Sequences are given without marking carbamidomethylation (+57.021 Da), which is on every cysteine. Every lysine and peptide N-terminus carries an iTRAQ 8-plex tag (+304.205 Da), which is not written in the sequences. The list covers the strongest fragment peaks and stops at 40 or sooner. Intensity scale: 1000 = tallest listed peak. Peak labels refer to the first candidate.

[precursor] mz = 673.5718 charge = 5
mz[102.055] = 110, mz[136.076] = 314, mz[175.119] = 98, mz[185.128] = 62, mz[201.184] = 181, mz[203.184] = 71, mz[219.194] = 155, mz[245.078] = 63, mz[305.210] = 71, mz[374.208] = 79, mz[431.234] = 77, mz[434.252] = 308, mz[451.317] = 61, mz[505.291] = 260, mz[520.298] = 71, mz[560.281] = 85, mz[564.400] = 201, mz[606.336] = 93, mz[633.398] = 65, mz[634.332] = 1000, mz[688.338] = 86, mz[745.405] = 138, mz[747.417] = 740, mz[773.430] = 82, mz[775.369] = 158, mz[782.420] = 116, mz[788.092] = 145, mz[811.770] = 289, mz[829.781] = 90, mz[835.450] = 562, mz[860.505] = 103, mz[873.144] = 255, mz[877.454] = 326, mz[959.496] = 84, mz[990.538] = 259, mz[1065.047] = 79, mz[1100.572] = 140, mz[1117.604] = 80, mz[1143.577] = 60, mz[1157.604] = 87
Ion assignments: 634.332 b3 | 747.417 b4 | 835.450 y19+++ | 434.252 b1 | 811.770 y18+++ | 505.291 b2 | 873.144 y20+++ | 775.369 y6 | 788.092 y17+++ | 745.405 y16+++ | 102.055 imm. E | 860.505 b5 | 175.119 y1 | 606.336 a3 | 688.338 y5 | 560.281 y4 | 959.496 y8 | 1117.604 y16++ | 431.234 y3 | 305.210 whole tag | 185.128 int. LA
Peptide call: EAELLAAQSLVREKEEALSQEQQR
Match probability: 99%
PTMs: only the fixed ones | Theoretical neutral mass: 3362.8255 Da | Share of listed intensity explained: 66% | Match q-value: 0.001 | Observed mass: 3362.823 Da

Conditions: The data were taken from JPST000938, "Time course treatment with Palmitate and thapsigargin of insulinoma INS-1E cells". The sample was sourced from Rattus rattus. Experimental condition: material: INS-1E insulinoma cells; strain: INS-1E. Peptides were produced with trypsin as the protease. Setup: LTQ Orbitrap Velos, HCD.